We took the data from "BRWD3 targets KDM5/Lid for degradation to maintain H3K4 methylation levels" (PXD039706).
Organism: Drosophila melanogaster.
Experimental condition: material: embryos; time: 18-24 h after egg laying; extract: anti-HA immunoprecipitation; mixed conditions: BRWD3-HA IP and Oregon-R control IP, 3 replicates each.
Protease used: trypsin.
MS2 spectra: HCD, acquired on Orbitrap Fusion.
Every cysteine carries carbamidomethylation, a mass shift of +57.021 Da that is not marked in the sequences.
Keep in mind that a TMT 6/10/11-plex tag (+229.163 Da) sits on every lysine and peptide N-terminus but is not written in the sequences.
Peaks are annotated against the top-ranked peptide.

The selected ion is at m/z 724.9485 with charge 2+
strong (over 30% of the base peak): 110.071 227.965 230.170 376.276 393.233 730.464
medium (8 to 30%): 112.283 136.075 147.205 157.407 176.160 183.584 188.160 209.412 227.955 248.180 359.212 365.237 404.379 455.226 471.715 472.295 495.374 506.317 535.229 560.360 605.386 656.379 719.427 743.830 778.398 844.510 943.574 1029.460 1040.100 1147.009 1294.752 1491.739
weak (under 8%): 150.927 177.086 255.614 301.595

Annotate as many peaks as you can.
136.075 is Imm-Y, 230.170 is whole tag, 365.237 is a1, 376.276 is y1, 393.233 is b1, 472.295 is y7++, 506.317 is b2, 605.386 is b3, 719.427 is b4, 730.464 is y5, 844.510 is y6, 943.574 is y7

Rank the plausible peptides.
YIVNPSGLK
Confidence in the match: secure

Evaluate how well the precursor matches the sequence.
Compared with the calculated m/z (724.9475), the error amounts to +1.4 ppm.

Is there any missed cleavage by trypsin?
There are none.

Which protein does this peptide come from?
Megalin, isoform A (mgl, A8JTM7), residues 4466 to 4474.

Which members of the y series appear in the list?
y1, y5, y6 and y7.